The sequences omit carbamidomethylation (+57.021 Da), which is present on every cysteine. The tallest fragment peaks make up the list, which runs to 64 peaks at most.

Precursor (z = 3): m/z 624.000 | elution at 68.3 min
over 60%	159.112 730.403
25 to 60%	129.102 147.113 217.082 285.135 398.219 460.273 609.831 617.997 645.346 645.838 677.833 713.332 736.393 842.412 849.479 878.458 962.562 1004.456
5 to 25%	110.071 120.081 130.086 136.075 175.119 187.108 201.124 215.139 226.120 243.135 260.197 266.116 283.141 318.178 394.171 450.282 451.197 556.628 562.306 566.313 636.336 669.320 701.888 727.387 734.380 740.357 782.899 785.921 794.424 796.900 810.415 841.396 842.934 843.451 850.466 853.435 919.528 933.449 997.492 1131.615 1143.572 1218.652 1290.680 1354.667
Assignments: 730.40 y13++ | 460.27 y7++ | 645.35 y11++ | 618.00 prec-H2O+++ | 147.11 y1 | 129.10 y1-H2O | 609.83 y10++ | 283.14 b3 | 566.31 y9++ | 451.20 b5-NH3 | 130.09 y1-NH3 | 562.31 y15+++ | 260.20 y2 | 933.45 b10-H2O | 740.36 b14-H2O++ | 1131.62 y9 | 796.90 b15-H2O++ | 226.12 internal PQ | 701.89 y12++ | 120.08 imm. F | 636.34 y11-H2O++ | 853.44 b16-H2O++ | 266.12 b3-NH3 | 919.53 y7 | 1218.65 y10 | 394.17 b4-NH3 | 794.42 y14++ | 785.92 y14-NH3++
Interpretation: QGPQGLASPDFRDQILK
Confidence in the match: 0.99
Alternatives: none
Molecular formula: C82H132N24O26
Theoretical neutral mass: 1868.9745 Da
Protein match: Mitotic checkpoint protein, BUB3 family protein (TGME49_245470, A0A125YYJ8)
Position in protein: 166-182
Precursor neutral mass: 1868.978 Da
Order not fixed by the main ion series: Q1-G2, P9-D10, F11-I15

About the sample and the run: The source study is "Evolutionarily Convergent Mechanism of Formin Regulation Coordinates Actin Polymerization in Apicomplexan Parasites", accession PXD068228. This sample is of Toxoplasma gondii ME49 origin. Experimental condition: strain: ME49; extract: in-gel tryptic digest. Protein digestion was performed with trypsin. Recorded on Orbitrap Eclipse.